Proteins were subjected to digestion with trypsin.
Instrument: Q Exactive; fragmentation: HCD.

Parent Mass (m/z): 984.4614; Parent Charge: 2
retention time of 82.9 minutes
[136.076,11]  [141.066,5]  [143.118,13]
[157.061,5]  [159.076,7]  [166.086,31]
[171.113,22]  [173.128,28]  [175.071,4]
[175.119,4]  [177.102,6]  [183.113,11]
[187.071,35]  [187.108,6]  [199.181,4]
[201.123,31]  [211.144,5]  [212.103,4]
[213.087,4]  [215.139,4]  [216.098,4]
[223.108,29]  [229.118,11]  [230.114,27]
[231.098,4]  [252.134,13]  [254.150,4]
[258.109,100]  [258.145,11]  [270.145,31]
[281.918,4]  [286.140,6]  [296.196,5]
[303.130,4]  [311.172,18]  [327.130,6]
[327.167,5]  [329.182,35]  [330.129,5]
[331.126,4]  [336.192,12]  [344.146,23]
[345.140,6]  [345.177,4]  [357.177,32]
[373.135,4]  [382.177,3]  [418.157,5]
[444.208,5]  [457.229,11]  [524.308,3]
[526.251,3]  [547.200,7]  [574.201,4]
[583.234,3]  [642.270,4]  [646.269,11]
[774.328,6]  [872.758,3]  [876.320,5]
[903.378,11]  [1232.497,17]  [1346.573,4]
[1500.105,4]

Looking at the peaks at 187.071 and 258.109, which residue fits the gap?
The gap is 71.038, which matches alanine (A), residue mass 71.037.

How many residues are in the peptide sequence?
19 residues in total.

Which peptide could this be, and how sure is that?
ADAVSSQDEVDDLLSSLGF (confidence 0.99)

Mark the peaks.
ion	m/z
b3	258.109
a4	329.182
b2	187.071
b4	357.177
internal-LS	201.123
y1	166.086
y2	223.108
internal-LS-CO	173.128
a3	230.114
internal-DEV	344.146
internal-AV	171.113
b12	1232.497
internal-AV-CO	143.118
y3	336.192
internal-EV	229.118
internal-AVS	258.145
b9	903.378
internal-DDLL	457.229
internal-LS-H2O	183.113
a2	159.076
internal-VS	187.108
internal-DAV	286.140
b8	774.328
internal-VDD	330.129
internal-SSQD	418.157
internal-SS-H2O	157.061
b5	444.208
internal-QDE	373.135
internal-AVSS	345.177
b7-NH3	642.270
internal-SS	175.071
internal-SSQ	303.130
internal-SQ	216.098
internal-SQD	331.126

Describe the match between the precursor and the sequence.
The error is +3.8 ppm, given a calculated m/z of 984.4576.

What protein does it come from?
Protein phosphatase CheZ (DYL72_02880, A0A191W5A7), residues 220 to 238.

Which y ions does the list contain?
y1, y2 and y3.

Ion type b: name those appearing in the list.
b2, b3, b4, b5, b8, b9 and b12.